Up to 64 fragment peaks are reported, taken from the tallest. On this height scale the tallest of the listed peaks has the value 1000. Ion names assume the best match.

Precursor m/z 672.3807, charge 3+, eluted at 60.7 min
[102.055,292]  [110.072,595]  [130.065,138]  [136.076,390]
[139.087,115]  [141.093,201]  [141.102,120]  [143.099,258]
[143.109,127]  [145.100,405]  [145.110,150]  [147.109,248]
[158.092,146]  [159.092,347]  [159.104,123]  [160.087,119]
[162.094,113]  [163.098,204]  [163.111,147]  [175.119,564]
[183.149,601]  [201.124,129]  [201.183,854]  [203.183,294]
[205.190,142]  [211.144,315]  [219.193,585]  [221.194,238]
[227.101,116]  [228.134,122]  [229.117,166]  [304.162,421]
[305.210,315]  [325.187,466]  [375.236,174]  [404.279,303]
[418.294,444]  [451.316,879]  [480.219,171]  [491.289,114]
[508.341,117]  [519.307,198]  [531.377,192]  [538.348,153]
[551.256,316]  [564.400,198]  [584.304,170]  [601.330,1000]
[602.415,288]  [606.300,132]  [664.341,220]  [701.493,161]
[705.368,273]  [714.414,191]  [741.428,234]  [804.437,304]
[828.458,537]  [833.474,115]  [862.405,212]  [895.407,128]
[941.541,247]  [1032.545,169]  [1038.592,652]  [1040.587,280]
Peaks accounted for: y1 (451.316), y2 (564.400), b1 (404.279), b2 (519.307), imm(E) (102.055), whole tag (305.210)
Top hit: (itraq8)-VDSLNDEINFLK(itraq8)
Confidence: 0.90
Modifications: an iTRAQ 8-plex tag on the N-terminus and an iTRAQ 8-plex tag on K12
Chemical formula: C76[13C]14H147N21[15N]2O28
Theoretical neutral mass: 2014.1196 Da
Precursor mass error: +0.3 ppm
Explained intensity: 12%
Bonds covered: 4 of 11
Taxon: Homo sapiens
Precursor neutral mass: 2014.120 Da
Residues whose order the peaks leave open: S3-F10

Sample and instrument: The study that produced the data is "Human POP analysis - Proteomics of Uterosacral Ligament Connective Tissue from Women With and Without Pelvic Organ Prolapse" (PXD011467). The sample analysed here came from Homo sapiens. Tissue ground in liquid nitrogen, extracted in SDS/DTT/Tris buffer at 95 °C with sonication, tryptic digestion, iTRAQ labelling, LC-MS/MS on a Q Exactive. The sample: material: uterosacral ligament connective tissue. The digest was prepared with trypsin. For these measurements the instrument was Q Exactive.